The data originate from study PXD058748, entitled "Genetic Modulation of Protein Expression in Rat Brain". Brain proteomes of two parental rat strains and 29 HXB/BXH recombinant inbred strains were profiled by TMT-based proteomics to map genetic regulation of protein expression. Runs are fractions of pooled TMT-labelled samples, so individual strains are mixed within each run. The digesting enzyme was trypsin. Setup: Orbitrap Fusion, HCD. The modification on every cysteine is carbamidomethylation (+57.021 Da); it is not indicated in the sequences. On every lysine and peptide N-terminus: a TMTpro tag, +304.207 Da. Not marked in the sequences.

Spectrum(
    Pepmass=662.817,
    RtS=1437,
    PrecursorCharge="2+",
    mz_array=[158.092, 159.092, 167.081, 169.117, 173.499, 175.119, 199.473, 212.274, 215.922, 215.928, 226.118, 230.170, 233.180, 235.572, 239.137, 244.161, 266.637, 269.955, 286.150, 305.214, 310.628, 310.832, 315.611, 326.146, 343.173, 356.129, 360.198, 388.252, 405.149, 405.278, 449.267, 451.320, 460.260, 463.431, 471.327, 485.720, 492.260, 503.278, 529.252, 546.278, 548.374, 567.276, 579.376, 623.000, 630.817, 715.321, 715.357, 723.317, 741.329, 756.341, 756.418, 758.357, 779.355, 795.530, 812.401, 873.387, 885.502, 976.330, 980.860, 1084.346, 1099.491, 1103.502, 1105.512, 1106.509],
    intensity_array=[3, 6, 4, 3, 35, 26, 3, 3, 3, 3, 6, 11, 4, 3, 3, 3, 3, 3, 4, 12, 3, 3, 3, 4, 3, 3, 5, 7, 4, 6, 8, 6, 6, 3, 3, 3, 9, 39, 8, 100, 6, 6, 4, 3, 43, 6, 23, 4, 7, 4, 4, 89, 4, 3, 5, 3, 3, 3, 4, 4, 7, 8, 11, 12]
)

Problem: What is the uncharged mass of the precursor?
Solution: The calculation (m/z − 1.00728) × 2 returns 1323.619 Da.

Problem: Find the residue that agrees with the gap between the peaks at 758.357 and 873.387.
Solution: They sit 115.030 apart, and that matches aspartate (D) (residue mass 115.027).

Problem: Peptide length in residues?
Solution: 8 residues long.

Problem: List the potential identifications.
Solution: M(ox)DPDWGQR, 98%

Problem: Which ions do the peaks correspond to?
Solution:
- y1, 175.119
- y3, 360.198
- y4, 546.278
- y6, 758.357
- y7, 873.387
- b2, 567.276
- b4, 779.355
- y1-17, 158.092
- y2-17, 286.150
- y3-17, 343.173
- y4-17, 529.252
- y6-17, 741.329
- b2-64, 503.278
- b4-64, 715.357
- precursor-64^2+, 630.817
- imm(W), 159.092
- whole tag, 305.214

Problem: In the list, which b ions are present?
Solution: b2 and b4.

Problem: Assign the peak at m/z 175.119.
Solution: The ion observed at m/z 175.119 is y1. It represents the last residue (R), charge 1+.

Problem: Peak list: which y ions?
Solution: y1, y3, y4, y6 and y7.